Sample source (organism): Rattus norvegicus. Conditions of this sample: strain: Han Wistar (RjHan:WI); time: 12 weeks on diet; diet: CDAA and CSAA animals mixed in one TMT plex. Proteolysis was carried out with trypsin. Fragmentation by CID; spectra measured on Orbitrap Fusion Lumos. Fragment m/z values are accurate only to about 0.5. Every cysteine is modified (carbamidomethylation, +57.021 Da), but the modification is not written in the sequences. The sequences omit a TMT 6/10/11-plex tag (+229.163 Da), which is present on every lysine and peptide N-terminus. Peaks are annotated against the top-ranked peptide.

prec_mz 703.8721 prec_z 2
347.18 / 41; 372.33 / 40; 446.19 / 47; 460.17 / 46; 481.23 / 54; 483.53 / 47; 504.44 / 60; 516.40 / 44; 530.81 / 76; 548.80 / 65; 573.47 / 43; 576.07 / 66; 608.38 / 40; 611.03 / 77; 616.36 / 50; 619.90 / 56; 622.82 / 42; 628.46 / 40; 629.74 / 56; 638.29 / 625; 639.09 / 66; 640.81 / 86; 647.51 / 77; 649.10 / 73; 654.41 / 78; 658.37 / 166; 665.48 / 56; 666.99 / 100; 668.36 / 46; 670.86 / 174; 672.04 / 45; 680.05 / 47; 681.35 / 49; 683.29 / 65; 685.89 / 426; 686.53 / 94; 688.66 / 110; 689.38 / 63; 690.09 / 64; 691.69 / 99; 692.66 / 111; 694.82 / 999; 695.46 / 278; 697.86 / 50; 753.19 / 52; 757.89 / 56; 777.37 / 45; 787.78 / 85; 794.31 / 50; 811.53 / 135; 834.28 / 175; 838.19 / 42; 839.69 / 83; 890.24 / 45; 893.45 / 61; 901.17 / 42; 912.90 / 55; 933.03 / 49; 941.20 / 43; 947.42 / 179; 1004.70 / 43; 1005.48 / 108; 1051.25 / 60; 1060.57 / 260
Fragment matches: {"precursor-H2O++": 694.82, "b7": 1060.57, "y8 or b6": 947.42, "b5": 834.28, "y6-H2O": 654.41, "y3": 347.18}
ID: ETCDVIINTL [0.98]
Chemical formula: C57[13C]4H104N13[15N]O21S; Precursor mass error: -2.1 ppm; Explained intensity: 26%; Cleavages seen: 2 of 9; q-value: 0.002; Source protein: Polymeric immunoglobulin receptor (Pigr, P15083); Protein positions: 276-285; Measured neutral mass: 1405.730 Da